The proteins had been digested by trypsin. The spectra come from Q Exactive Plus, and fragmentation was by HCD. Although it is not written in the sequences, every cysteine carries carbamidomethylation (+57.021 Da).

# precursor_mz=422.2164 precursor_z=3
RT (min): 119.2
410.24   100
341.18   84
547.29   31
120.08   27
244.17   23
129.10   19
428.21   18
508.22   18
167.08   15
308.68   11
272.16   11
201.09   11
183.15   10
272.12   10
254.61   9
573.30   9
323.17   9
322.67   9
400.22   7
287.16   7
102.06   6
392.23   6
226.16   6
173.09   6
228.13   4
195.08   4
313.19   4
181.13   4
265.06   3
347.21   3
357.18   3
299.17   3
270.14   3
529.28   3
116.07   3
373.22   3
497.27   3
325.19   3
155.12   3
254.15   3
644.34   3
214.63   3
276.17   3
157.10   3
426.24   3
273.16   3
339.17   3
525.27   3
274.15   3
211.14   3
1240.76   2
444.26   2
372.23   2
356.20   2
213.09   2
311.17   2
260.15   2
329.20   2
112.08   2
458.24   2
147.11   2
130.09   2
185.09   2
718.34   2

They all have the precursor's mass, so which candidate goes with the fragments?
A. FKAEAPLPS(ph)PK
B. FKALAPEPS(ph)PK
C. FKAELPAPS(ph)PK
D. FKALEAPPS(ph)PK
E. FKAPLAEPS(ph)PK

Answer: A
How many b and y ions match? 10 for A, 6 for B, 6 for C, 6 for D and 7 for E.

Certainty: secure, 99%
Identified fragments: 147.11: y1, 244.17: y2, 508.22: y4, 254.61: y4^2, 276.17: b2, 347.21: b3, 547.29: b5, 274.15: b5^2, 644.34: b6, 322.67: b6^2, 129.10: y1-H2O, 130.09: y1-NH3, 226.16: y2-H2O, 313.19: y3-H3PO4, 157.10: y3-H3PO4^2, 410.24: y4-H3PO4, 329.20: b3-H2O, 458.24: b4-H2O, 529.28: b5-H2O, 173.09: int(AE-CO), 183.15: int(PL-CO), 201.09: int(AE), 211.14: int(PL), 265.06: int(PS(ph)), 272.12: int(AEA), 400.22: int(KAEA), 102.06: imm(E), 120.08: imm(F)